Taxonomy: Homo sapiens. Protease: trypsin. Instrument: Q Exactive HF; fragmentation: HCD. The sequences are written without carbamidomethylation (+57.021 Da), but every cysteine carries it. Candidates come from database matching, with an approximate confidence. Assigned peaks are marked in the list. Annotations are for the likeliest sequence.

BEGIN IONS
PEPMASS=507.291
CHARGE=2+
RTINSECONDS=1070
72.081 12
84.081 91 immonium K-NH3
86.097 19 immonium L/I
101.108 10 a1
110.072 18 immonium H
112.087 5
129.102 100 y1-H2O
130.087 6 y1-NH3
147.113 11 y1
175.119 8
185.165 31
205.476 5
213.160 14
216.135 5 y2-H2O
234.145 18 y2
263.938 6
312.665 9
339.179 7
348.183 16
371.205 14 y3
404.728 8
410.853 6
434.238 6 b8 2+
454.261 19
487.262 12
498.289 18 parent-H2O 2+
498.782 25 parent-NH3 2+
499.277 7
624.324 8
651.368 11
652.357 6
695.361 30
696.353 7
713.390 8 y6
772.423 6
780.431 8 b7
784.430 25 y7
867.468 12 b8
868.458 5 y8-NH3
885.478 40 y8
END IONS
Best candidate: KTATQLHSK [0.99]
Matched intensity: 65%
Bonds covered: 6 of 8
Neutral mass: 1012.567 Da
Order not fixed by the main ion series: T4-L6